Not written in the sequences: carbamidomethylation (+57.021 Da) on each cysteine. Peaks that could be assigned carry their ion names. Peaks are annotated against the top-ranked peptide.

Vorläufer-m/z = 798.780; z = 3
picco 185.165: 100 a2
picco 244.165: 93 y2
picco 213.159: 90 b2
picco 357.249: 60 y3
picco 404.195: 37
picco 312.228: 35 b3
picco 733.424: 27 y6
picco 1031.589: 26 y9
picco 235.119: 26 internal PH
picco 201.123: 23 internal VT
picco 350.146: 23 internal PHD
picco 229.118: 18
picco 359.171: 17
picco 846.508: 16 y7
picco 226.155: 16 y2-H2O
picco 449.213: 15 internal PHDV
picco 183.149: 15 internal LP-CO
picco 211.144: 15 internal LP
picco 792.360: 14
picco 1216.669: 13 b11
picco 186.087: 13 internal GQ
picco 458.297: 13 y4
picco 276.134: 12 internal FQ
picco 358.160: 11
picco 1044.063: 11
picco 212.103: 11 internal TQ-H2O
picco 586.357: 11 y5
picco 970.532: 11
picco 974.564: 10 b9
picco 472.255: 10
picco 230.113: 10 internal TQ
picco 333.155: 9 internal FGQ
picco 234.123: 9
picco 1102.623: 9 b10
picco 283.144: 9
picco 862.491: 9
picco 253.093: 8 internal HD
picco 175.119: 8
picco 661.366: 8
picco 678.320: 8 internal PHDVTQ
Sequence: LVVLPHDVTQNFGQLFQTLPK, probability 99%
Theoretical neutral mass: 2393.3107 Da
Cleavages seen: 12 of 20
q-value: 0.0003
Order taken from the database: L1-V2, L4-T9, G13-Q14, P20-K21

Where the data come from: Enzyme used for proteolysis: trypsin. MS/MS on Q Exactive, fragmentation by HCD.